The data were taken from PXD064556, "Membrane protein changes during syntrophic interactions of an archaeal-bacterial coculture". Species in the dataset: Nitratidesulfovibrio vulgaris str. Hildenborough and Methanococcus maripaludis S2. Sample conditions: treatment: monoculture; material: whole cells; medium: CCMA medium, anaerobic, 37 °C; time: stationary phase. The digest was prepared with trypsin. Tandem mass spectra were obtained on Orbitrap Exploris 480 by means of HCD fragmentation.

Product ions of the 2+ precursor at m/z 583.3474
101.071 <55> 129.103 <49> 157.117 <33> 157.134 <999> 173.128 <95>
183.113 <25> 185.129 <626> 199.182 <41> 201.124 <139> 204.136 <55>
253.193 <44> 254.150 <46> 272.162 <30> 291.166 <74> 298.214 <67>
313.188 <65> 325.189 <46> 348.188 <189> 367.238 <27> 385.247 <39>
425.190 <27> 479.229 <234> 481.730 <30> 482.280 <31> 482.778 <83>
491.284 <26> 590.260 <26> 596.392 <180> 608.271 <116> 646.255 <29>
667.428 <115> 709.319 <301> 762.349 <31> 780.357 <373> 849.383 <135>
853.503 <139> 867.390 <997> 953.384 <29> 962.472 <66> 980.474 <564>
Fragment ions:
- y5, 596.392
- y6 +A, 667.428
- y7 +W, 853.503
- y8²⁺ +Q, 491.284
- b2 +AI, 185.129
- b3 +Q, 313.188
- y8-NH3²⁺, 482.778
- a2, 157.134
- imm(Q), 101.071
ID: AIQWAPKPVR, 0.90
Mass error: +3.0 ppm | Explained intensity: 36% | Cleavages seen: 4 of 9 | Taxon: Methanococcus maripaludis | Order not fixed by the main ion series: A1-I2, P6-R10
Likely also present: AIISATEMGSGK (2+, m/z 582.80): y2 204.136, y3 291.166, b3 298.214, y4 348.188, b4 385.247, y5 479.229, y6 608.271, y7 709.319, y8 780.357, y9 867.390, y10 980.474